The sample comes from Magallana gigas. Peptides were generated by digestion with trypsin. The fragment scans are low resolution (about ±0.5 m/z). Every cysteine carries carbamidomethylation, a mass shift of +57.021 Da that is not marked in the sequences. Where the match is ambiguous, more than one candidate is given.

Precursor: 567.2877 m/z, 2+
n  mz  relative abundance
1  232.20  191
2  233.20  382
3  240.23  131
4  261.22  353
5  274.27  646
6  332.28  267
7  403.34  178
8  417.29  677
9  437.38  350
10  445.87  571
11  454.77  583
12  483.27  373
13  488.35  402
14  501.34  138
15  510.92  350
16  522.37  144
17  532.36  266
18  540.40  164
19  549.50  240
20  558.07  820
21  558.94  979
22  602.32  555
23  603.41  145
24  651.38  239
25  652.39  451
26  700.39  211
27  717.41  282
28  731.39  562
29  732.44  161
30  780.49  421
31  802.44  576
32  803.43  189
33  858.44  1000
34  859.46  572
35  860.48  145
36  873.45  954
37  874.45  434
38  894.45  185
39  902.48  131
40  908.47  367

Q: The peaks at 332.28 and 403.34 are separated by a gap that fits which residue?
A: The residue mass of alanine (A) is 71.04, which matches the gap of 71.06.

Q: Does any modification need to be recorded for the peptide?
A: No reportable modification.

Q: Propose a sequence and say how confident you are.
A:
1. LFAAENAGQGR, very strong, 99%

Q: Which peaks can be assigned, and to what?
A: y2 (232.20), y4 (417.29), y5 (488.35), y6 (602.32), y7 (731.39), y8 (802.44), y9 (873.45), y9++ (437.38), y10++ (510.92), b2 (261.22), b3 (332.28), b4 (403.34), b5 (532.36), b7 (717.41), b9 (902.48), b7-NH3 (700.39), a2 (233.20), prec-H2O++ (558.07), y6 iso1 (603.41), y7 iso1 (732.44), y8 iso1 (803.43), y9 iso1 (874.45)

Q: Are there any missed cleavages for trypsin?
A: No missed sites.

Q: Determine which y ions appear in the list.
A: y2, y4, y5, y6, y7, y8, y9 and y10.